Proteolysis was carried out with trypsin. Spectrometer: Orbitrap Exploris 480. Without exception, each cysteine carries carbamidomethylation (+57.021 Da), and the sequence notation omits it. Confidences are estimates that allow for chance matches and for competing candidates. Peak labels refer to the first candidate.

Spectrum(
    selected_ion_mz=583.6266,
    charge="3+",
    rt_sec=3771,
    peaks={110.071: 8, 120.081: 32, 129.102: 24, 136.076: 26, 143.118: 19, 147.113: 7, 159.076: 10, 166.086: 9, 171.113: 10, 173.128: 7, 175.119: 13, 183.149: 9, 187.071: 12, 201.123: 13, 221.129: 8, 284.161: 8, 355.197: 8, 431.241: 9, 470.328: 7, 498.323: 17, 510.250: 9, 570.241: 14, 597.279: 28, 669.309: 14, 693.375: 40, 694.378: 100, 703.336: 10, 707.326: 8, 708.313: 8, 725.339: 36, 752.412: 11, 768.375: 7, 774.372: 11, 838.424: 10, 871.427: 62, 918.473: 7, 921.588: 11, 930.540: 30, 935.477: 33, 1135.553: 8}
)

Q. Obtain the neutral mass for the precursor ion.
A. 1747.858 Da. Working: subtract the proton mass 1.00728 from the m/z, then multiply by 3.

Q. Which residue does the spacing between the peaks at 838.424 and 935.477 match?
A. The distance between the peaks is 97.053, which fits the residue mass of proline (P), 97.053.

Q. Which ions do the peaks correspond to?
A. 120.08 Imm-F; 143.12 a2; 171.11 b2; 175.12 y1; 510.25 y4; 597.28 y5; 707.33 y6-H2O; 708.31 y6-NH3; 725.34 y6; 838.42 y7; 935.48 y8; 1135.55 y10

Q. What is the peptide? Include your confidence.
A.
  AVDSQLAEPLQSGFMR (near certain, 99%)

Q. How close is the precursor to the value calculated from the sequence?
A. Error +0.9 ppm vs. calculated m/z 583.6260.

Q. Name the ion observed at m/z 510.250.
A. Peak m/z 510.250 -> y4: the last 4 residues (GFMR), charge 1+.

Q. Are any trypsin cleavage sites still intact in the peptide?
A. None.